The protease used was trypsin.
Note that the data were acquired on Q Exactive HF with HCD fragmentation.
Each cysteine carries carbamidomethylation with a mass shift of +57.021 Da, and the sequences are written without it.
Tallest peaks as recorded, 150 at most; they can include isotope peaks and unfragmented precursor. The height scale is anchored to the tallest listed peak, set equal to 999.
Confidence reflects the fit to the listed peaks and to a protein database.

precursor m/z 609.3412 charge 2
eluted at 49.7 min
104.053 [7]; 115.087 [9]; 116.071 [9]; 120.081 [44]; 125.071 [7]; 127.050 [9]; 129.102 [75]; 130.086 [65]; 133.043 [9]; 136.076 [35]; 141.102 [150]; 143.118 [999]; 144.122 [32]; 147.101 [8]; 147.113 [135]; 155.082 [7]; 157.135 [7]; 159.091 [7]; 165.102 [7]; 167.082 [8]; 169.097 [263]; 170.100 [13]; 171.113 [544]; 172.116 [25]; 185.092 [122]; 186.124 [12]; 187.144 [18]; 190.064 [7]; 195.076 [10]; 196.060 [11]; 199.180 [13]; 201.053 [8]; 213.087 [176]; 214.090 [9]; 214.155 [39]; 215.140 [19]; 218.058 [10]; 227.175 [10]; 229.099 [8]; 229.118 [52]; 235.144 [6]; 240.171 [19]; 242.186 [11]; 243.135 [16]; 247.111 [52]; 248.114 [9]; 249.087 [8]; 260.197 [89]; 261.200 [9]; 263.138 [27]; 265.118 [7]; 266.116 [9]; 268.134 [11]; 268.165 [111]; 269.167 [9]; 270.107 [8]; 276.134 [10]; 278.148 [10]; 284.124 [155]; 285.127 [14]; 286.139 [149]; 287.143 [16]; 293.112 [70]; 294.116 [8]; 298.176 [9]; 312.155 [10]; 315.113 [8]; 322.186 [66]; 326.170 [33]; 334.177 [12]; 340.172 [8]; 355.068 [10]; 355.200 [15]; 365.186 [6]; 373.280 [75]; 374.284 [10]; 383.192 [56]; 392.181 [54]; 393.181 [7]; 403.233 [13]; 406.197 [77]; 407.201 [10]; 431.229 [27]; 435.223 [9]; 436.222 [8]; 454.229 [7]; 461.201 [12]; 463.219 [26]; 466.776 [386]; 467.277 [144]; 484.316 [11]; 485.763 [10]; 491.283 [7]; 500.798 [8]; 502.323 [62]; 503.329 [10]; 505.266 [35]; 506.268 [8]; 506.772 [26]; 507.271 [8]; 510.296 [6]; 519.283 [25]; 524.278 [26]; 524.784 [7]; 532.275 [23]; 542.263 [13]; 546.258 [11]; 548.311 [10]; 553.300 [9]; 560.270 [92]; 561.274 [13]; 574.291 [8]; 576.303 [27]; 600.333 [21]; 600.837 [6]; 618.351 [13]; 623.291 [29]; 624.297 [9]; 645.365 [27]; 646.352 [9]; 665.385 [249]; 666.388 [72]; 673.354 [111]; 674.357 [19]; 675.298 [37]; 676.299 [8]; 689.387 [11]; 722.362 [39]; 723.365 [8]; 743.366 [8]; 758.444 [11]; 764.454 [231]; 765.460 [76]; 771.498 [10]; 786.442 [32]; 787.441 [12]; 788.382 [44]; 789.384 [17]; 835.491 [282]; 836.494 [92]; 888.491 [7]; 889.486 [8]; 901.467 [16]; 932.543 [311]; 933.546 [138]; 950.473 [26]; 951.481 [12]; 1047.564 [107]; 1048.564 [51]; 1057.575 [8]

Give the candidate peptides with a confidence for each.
{"GLDPAVYELLK": "very strong, 99%"}

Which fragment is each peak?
[(129.10, "y1-H2O"), (130.09, "y1-NH3"), (136.08, "imm(Y)"), (141.10, "PA-CO internal"), (143.12, "a2"), (144.12, "a2 13C"), (147.11, "y1"), (169.10, "PA internal"), (170.10, "PA internal 13C"), (171.11, "b2"), (172.12, "b2 13C"), (185.09, "DP-CO internal"), (199.18, "LL-CO internal"), (213.09, "DP internal"), (214.09, "DP internal 13C"), (215.14, "EL-CO internal"), (227.18, "LL internal"), (229.12, "LD internal"), (235.14, "VY-CO internal"), (242.19, "y2-H2O"), (243.14, "EL internal"), (260.20, "y2"), (261.20, "y2 13C"), (263.14, "VY internal"), (265.12, "YE-CO internal"), (268.17, "PAV internal"), (269.17, "PAV internal 13C"), (284.12, "DPA internal"), (285.13, "DPA internal 13C"), (286.14, "b3"), (287.14, "b3 13C"), (293.11, "YE internal"), (294.12, "YE internal 13C"), (326.17, "LDP internal"), (334.18, "AVY internal"), (355.20, "a4"), (365.19, "b4-H2O"), (373.28, "y3"), (374.28, "y3 13C"), (383.19, "b4"), (392.18, "VYE internal"), (393.18, "VYE internal 13C"), (406.20, "YEL internal"), (407.20, "YEL internal 13C"), (431.23, "PAVY internal"), (454.23, "b5"), (463.22, "AVYE internal"), (466.78, "y8 2+"), (467.28, "y8 2+ 13C"), (484.32, "y4-H2O"), (502.32, "y4"), (503.33, "y4 13C"), (505.27, "VYEL internal"), (506.27, "VYEL internal 13C"), (519.28, "YELL internal"), (553.30, "b6"), (560.27, "PAVYE internal"), (561.27, "PAVYE internal 13C"), (600.33, "precursor-H2O 2+"), (600.84, "precursor-H2O 2+ 13C"), (665.39, "y5"), (666.39, "y5 13C"), (673.35, "PAVYEL internal"), (674.36, "PAVYEL internal 13C"), (764.45, "y6"), (765.46, "y6 13C"), (835.49, "y7"), (836.49, "y7 13C"), (932.54, "y8"), (933.55, "y8 13C"), (1047.56, "y9"), (1048.56, "y9 13C")]

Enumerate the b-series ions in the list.
b2, b3, b4, b5 and b6.

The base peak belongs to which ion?
The identity of the m/z 143.118 peak is a2: the first 2 residues (GL), charge 1+, minus CO.